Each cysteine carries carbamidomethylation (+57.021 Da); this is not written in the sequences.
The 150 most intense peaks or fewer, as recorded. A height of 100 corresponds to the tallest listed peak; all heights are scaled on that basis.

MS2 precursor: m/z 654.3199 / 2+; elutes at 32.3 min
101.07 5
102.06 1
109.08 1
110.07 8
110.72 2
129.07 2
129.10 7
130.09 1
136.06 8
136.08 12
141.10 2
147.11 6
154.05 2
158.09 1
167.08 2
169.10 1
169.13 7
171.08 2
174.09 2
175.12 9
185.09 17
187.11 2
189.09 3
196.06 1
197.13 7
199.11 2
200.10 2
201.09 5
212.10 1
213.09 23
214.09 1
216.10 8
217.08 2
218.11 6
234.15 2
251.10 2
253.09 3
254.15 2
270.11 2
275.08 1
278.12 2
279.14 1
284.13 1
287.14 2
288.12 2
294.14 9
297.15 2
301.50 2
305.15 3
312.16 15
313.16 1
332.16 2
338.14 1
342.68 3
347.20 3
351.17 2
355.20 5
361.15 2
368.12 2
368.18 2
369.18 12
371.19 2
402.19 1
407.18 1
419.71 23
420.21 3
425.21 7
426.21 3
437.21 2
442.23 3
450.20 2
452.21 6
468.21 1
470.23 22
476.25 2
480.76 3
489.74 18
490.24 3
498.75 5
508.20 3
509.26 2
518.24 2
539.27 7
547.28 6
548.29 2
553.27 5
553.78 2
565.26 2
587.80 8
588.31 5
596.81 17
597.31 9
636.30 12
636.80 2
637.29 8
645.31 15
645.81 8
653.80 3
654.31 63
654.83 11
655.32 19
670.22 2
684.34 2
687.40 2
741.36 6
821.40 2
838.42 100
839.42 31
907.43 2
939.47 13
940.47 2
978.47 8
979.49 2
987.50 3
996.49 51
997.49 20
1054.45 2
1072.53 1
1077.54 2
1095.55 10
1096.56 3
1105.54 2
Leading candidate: DPVGTPGHAETAR
Certainty: confident, 99%
Modifications: none; Matched intensity: 66%; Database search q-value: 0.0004; Taxon: Gallus gallus; Order not fixed by the main ion series: T11-A12
Ion assignments:
m/z 102.06: immonium E
m/z 110.07: immonium H
m/z 158.09: y1-NH3+
m/z 169.13: internal PV-CO
m/z 175.12: y1+
m/z 185.09: a2+
m/z 197.13: internal PV
m/z 199.11: internal TP
m/z 201.09: internal AE
m/z 213.09: b2+
m/z 214.09: b2+ isotope
m/z 254.15: internal PVG
m/z 294.14: b3-H2O+
m/z 312.16: b3+
m/z 313.16: b3+ isotope
m/z 342.68: y6++
m/z 347.20: y3+
m/z 351.17: b4-H2O+
m/z 355.20: internal PVGT
m/z 369.18: b4+
m/z 371.19: y7++
m/z 419.71: y8++
m/z 420.21: y8++ isotope
m/z 442.23: a5+
m/z 452.21: b5-H2O+
m/z 470.23: b5+
m/z 476.25: y4+
m/z 489.74: y10-H2O++
m/z 490.24: y10-H2O++ isotope
m/z 498.75: y10++
m/z 539.27: y11-H2O++
m/z 547.28: y5+
m/z 548.29: y5+ isotope
m/z 587.80: y12-H2O++
m/z 588.31: y12-H2O++ isotope
m/z 596.81: y12++
m/z 597.31: y12++ isotope
m/z 645.31: parent-H2O++
m/z 645.81: parent-H2O++ isotope
m/z 684.34: y6+
m/z 741.36: y7+
m/z 821.40: y8-NH3+
m/z 838.42: y8+
m/z 839.42: y8+ isotope
m/z 939.47: y9+
m/z 940.47: y9+ isotope
m/z 978.47: y10-H2O+
m/z 996.49: y10+
m/z 997.49: y10+ isotope
m/z 1077.54: y11-H2O+
m/z 1095.55: y11+
m/z 1096.56: y11+ isotope

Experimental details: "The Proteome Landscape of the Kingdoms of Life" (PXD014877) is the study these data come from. Conditions of this sample: organism: Gallus gallus; fraction: high-pH fraction 7. Proteolysis was carried out with trypsin. Setup: Q Exactive, HCD.